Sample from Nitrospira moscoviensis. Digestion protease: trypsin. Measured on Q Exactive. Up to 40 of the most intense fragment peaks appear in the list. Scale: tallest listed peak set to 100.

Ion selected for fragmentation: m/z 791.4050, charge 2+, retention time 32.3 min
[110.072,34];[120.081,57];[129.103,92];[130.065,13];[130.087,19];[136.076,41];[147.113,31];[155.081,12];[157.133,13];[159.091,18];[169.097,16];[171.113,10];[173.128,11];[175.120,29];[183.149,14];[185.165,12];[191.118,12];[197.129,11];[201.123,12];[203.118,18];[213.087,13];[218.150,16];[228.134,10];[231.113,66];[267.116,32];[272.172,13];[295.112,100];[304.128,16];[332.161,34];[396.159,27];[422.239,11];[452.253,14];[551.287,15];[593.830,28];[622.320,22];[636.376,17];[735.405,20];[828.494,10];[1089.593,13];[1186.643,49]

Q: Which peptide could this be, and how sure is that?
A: M[Oxidation]FTPPNLEAISFAK, probability 99%

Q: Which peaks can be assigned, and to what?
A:
295.112: b2
129.103: y1-H2O
231.113: b2-CH4SO
120.081: F immonium
1186.643: y11
332.161: b3-CH4SO
267.116: a2
147.113: y1
593.830: y11^2
396.159: b3
622.320: internal-PPNLEA
130.087: y1-NH3
636.376: y6
218.150: y2
551.287: internal-PPNLE
452.253: y4
1089.593: y10
201.123: y2-NH3
422.239: internal-PPNL
228.134: internal-NL

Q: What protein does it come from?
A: Putative TonB-dependent siderophore receptor (NITMOv2_3447, A0A0K2GG49), residues 552 to 565.

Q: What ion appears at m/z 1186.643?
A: The peak at m/z 1186.643 is y11: the last 11 residues (PPNLEAISFAK), charge 1+.

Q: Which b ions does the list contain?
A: b2 and b3.